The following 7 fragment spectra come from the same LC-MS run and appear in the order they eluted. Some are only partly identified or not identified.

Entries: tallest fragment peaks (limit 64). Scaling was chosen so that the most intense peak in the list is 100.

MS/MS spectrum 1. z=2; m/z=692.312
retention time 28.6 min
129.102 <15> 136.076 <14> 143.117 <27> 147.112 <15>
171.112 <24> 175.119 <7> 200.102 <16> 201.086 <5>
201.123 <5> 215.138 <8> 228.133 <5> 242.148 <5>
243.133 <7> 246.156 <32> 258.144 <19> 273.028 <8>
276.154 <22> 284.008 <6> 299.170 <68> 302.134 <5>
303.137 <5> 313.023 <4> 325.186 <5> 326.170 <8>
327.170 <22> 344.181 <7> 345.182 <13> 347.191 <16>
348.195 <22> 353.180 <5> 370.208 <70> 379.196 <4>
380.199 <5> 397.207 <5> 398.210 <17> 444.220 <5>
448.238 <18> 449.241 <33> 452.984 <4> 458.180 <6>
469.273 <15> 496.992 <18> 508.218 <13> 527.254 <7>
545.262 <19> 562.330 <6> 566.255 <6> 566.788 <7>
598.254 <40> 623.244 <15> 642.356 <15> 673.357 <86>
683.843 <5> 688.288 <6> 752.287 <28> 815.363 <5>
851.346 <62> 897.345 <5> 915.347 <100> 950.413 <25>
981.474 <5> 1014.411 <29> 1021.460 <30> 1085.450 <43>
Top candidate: AVQAVYEDM(ox)DAR [0.99]
From protein: ATP-dependent RNA helicase homolog DQX1 (DQX1, Q8TE96)
Location: 307-318
Organism: Homo sapiens
Peak assignments: 136.08 = immonium Y, 143.12 = a2, 171.11 = b2, 175.12 = y1, 200.10 = internal QA, 228.13 = internal VQ, 246.16 = y2, 299.17 = b3, 353.18 = b4-NH3, 370.21 = b4, 444.22 = y4-CH4SO, 458.18 = y7++, 469.27 = b5, 508.22 = y4, 598.25 = y10-H2O++, 623.24 = y5, 688.29 = y6-CH4SO, 752.29 = y6, 851.35 = y7-CH4SO, 897.35 = y7-H2O, 915.35 = y7, 950.41 = y8-CH4SO, 1014.41 = y8, 1021.46 = y9-CH4SO, 1085.45 = y9

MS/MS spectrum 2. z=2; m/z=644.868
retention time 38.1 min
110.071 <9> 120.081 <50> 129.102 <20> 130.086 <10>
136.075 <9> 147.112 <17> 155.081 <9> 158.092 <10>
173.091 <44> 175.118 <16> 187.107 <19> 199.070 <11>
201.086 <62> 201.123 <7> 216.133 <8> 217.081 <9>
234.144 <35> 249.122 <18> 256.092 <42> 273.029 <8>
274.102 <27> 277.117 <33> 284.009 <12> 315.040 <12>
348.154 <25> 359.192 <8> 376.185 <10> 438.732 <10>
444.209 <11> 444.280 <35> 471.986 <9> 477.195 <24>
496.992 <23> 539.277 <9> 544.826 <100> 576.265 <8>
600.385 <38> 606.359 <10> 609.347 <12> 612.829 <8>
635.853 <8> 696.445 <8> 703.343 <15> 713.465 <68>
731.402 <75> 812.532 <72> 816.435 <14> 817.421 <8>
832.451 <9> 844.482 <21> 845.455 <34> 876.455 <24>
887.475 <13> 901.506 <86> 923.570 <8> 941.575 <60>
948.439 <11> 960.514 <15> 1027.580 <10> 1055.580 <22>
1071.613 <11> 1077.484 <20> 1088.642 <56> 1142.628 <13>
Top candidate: AEFQ(deam)VLRPISK [0.99]
From protein: ATP-dependent RNA helicase homolog DQX1 (DQX1, Q8TE96)
Location: 356-366
Organism: Homo sapiens
Peak assignments: 120.08 = immonium F, 129.10 = y1-H2O, 130.09 = y1-NH3, 147.11 = y1, 173.09 = a2, 201.09 = b2, 201.12 = internal IS, 216.13 = y2-H2O, 234.14 = y2, 249.12 = internal EF-CO, 277.12 = internal EF, 348.15 = b3, 376.19 = internal FQ(deam)V, 444.28 = y4, 477.20 = b4, 544.83 = y9++, 576.27 = b5, 600.39 = y5, 609.35 = y10++, 696.45 = y6-NH3, 713.47 = y6, 812.53 = y7, 845.46 = b7, 923.57 = y8-H2O, 941.58 = y8, 1055.58 = b9, 1071.61 = y9-NH3, 1088.64 = y9

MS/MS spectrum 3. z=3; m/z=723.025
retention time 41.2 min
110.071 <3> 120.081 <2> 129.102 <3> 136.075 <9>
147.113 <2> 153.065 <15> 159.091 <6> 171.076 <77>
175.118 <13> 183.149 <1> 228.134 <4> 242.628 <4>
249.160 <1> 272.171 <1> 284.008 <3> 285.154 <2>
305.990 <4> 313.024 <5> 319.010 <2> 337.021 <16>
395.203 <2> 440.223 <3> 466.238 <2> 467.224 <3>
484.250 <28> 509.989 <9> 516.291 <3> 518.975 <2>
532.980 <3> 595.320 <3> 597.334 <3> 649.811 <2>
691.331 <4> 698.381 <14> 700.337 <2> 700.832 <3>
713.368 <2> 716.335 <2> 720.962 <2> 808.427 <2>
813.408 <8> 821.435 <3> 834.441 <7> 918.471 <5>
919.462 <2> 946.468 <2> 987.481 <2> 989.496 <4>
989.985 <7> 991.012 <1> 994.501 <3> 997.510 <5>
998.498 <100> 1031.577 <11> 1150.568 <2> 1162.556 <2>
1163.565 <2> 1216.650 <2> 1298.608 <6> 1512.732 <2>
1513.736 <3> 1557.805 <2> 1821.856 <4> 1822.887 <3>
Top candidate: (ac)-EPGERPSPIYWDTIPPDR [0.90]
From protein: ATP-dependent RNA helicase homolog DQX1 (DQX1, Q8TE96)
Location: 227-244
Organism: Homo sapiens
Peak assignments: 136.08 = immonium Y, 159.09 = immonium W, 175.12 = y1, 242.63 = y4++, 440.22 = internal PGER, 466.24 = y4-H2O, 467.22 = y4-NH3, 484.25 = y4, 597.33 = y5, 698.38 = y6, 813.41 = y7, 987.48 = b9-H2O, 989.50 = y17-H2O++, 989.99 = y17-NH3++, 998.50 = y17++, 1162.56 = y9, 1163.57 = y9 13C

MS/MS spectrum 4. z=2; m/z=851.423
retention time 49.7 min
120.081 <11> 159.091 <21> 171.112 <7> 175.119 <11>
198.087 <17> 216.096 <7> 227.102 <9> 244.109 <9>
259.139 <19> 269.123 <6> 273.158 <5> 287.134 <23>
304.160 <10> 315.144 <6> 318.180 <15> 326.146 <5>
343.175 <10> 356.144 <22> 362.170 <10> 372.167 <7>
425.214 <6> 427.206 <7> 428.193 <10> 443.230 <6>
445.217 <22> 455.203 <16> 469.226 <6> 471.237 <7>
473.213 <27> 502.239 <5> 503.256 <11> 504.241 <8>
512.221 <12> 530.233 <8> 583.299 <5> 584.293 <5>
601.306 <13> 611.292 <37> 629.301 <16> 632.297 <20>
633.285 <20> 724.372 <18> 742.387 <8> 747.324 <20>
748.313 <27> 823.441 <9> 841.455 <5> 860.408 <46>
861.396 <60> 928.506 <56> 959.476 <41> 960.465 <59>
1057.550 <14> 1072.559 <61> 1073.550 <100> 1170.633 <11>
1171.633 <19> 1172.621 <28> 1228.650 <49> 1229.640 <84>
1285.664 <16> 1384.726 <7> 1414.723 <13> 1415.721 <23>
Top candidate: GTGAWGVLVLDEAQ(deam)ER [0.90]; GTGAWGVLVLDEAQER as its M+1 isotope [0.05]
From protein: ATP-dependent RNA helicase homolog DQX1 (DQX1, Q8TE96)
Location: 160-175
Organism: Homo sapiens
Peak assignments (best match): 159.09 = immonium W, 175.12 = y1, 198.09 = b3-H2O, 216.10 = b3, 244.11 = internal WG, 259.14 = a4, 269.12 = b4-H2O, 287.13 = b4, 304.16 = y2, 315.14 = internal GAW, 343.18 = internal WGV, 372.17 = internal GAWG, 445.22 = a5, 455.20 = b5-H2O, 473.21 = b5, 502.24 = a6, 504.24 = y4, 512.22 = b6-H2O, 530.23 = b6, 601.31 = a7, 611.29 = b7-H2O, 629.30 = b7, 633.29 = y5, 724.37 = b8-H2O, 742.39 = b8, 748.31 = y6, 823.44 = b9-H2O, 841.46 = b9, 861.40 = y7, 960.47 = y8, 1073.55 = y9, 1172.62 = y10, 1229.64 = y11, 1415.72 = y12

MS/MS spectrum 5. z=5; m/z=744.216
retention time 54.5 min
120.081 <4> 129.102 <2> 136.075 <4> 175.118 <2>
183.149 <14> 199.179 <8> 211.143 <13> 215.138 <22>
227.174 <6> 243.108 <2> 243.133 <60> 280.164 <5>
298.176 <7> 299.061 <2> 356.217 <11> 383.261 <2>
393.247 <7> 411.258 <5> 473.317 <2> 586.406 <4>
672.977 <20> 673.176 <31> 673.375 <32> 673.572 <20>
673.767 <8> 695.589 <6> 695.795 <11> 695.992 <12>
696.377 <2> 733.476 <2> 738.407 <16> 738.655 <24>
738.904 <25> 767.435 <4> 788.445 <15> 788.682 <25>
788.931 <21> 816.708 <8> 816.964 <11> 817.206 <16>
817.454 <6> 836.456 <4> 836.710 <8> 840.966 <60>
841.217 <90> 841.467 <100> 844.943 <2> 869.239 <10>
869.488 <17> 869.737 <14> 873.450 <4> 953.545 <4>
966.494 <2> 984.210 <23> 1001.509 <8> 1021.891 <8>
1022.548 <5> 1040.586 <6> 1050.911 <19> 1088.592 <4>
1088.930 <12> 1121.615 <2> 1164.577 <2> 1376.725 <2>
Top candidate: IELPLSLPAFGSEQNRRDLQKALVSGYFLKVAR as its M+1 isotope [0.70]; IELPLSLPAFGSEQN(deam)RRDLQKALVSGYFLKVAR [0.10]; IELPLSLPAFGSEQNRRDLQ(deam)KALVSGYFLKVAR [0.05]; IELPLSLPAFGSEQ(deam)NRRDLQKALVSGYFLKVAR [0.05]
From protein: ATP-dependent RNA helicase homolog DQX1 (DQX1, Q8TE96)
Location: 573-605
Organism: Homo sapiens
Peak assignments (best match): 120.08 = immonium F, 136.08 = immonium Y, 175.12 = y1, 215.14 = a2, 243.13 = b2, 356.22 = b3, 473.32 = y4, 586.41 = y5, 672.98 = y30^5, 673.18 = y30^5 13C, 673.38 = y30^5 13C2, 673.57 = y30^5 13C3, 695.59 = y31^5, 695.80 = y31^5 13C, 695.99 = y31^5 13C2, 733.48 = y6, 953.55 = y8, 984.21 = y26+++, 1021.89 = y27+++, 1040.59 = y9, 1050.91 = y28+++, 1088.59 = y29+++, 1088.93 = y29+++ 13C

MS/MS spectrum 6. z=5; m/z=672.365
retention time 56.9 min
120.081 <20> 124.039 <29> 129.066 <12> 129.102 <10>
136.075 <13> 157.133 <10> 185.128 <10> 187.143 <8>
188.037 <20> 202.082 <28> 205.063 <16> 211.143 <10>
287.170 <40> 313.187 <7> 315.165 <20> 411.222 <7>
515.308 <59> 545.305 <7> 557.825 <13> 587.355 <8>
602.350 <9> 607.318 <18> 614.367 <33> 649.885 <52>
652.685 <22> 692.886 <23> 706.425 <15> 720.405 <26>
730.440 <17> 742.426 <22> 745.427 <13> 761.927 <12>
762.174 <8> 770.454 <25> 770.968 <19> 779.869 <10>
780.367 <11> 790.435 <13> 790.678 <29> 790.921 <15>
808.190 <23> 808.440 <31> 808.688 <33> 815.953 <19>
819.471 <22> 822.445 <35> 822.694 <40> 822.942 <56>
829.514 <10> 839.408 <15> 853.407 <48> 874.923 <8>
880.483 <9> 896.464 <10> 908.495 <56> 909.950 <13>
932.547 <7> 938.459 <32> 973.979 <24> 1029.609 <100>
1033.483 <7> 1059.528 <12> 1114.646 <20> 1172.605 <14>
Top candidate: AGADEERAETARLTSFIGAIAIGDLVKSTLGPK [0.90]
From protein: T-complex protein 1 subunit beta (CCT2, P78371)
Location: 14-46
Organism: Homo sapiens
Peak assignments: 120.08 = immonium F, 129.07 = b2, 129.10 = y1-H2O, 313.19 = internal GAIA, 557.83 = y11++, 602.35 = y6, 614.37 = y12++, 649.89 = y13++, 706.43 = y14++, 730.44 = y7, 770.45 = y16++, 779.87 = b15++, 780.37 = b15++ 13C, 829.51 = y8, 853.41 = b16++, 909.95 = b17++, 938.46 = b18++, 973.98 = b19++, 1114.65 = y11

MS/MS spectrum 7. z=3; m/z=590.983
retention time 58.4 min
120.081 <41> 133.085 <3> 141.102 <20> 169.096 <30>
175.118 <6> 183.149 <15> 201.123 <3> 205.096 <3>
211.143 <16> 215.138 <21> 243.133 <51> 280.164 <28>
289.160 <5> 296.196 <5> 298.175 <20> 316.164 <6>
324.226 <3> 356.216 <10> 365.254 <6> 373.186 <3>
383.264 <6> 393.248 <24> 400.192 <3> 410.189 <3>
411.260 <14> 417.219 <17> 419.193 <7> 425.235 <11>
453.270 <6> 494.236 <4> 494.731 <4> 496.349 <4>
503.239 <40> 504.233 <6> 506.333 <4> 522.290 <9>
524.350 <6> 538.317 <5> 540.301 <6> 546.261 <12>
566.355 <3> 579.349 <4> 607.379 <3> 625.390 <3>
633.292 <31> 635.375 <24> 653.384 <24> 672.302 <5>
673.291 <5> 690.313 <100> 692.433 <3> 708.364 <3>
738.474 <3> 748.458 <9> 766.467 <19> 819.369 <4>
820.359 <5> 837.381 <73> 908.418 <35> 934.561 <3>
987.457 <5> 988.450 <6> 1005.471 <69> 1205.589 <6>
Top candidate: IELPLSLPAFGSEQNR [0.99]
From protein: ATP-dependent RNA helicase homolog DQX1 (DQX1, Q8TE96)
Location: 573-588
Organism: Homo sapiens
Peak assignments: 120.08 = immonium F, 141.10 = internal PA-CO, 169.10 = internal PA, 175.12 = y1, 183.15 = internal LP-CO, 201.12 = internal LS, 205.10 = internal FG, 211.14 = internal LP, 215.14 = a2, 243.13 = b2, 280.16 = internal PLS-H2O, 289.16 = y2, 298.18 = internal PLS, 316.16 = internal PAF, 324.23 = internal LPL, 356.22 = b3, 373.19 = internal PAFG, 400.19 = y3-NH3, 410.19 = y7-H2O++, 411.26 = internal LPLS, 417.22 = y3, 419.19 = y7++, 453.27 = b4, 494.24 = y9-H2O++, 494.73 = y9-NH3++, 503.24 = y9++, 546.26 = y4, 566.36 = b5, 579.35 = internal PLSLPA, 625.39 = a6, 633.29 = y5, 635.38 = b6-H2O, 653.38 = b6, 672.30 = y6-H2O, 673.29 = y6-NH3, 690.31 = y6, 708.36 = y13++, 738.47 = a7, 748.46 = b7-H2O, 766.47 = b7, 819.37 = y7-H2O, 820.36 = y7-NH3, 837.38 = y7, 908.42 = y8, 934.56 = b9, 987.46 = y9-H2O, 988.45 = y9-NH3, 1005.47 = y9, 1205.59 = y11

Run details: The sample was prepared from Homo sapiens. The peptides come from proteins digested with trypsin. Which fragmentation method? HCD.